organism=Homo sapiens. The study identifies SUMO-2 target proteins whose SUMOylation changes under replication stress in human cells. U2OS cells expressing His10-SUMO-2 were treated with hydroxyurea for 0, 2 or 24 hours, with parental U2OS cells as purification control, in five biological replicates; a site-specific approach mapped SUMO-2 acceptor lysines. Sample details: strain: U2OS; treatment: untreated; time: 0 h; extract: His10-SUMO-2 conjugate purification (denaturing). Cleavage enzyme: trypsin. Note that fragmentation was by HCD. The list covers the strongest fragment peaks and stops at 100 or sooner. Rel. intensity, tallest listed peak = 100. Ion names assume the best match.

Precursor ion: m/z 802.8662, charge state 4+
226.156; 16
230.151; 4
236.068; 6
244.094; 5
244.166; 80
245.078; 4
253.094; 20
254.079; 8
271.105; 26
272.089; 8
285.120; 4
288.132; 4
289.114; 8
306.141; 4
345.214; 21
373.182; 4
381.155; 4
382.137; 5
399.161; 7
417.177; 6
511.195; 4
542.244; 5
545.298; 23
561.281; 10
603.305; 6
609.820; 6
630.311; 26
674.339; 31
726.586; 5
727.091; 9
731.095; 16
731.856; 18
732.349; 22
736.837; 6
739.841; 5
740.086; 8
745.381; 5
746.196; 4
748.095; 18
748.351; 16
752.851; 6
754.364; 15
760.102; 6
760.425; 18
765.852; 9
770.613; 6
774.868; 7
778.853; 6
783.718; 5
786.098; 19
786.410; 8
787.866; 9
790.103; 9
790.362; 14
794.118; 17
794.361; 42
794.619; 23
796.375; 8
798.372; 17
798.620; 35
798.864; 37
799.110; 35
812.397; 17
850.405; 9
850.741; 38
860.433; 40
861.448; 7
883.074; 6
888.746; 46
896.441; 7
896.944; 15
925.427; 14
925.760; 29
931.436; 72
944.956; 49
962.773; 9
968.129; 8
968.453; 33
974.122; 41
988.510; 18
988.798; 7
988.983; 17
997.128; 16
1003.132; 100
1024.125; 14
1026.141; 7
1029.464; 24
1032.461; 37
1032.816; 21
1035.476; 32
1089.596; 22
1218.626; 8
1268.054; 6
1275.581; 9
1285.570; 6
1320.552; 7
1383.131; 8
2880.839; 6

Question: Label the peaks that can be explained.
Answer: y2-H2O+ 226.16, int(TK) 230.15, int(QD) 244.09, y2+ 244.17, int(ED) 245.08, b3-H2O+ 271.11, b3-NH3+ 272.09, b3+ 289.11, y3+ 345.21, b4-H2O+ 399.16, b4+ 417.18, y9++ 545.30, y5+ 603.31, y10++ 609.82, y16+++ 630.31, y11++ 674.34, y12++ 731.86, y6+ 732.35, y19+++ 754.36, y13-NH3++ 787.87, y13++ 796.38, prec-H2O++++ 798.37, prec-NH3++++ 798.62, prec-NH3++++ isotope 798.86, prec-NH3++++ 2nd isotope 799.11, y21+++ 812.40, y22+++ 850.41, y7+ 860.43, y23+++ 888.75, y15++ 896.44, y24+++ 931.44, y16++ 944.96, y25+++ 974.12, y26+++ 1003.13, y9+ 1089.60, y10+ 1218.63, b12+ 1320.55

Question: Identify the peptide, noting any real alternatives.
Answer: NSSQQDNSSRESPSLEDEETKKEEETPK (99%)

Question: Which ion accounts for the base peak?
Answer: The peak at m/z 1003.132 comes from y26+++, that is, the last 26 residues (SQQDNSSRESPSLEDEETKKEEETPK), charge 3+.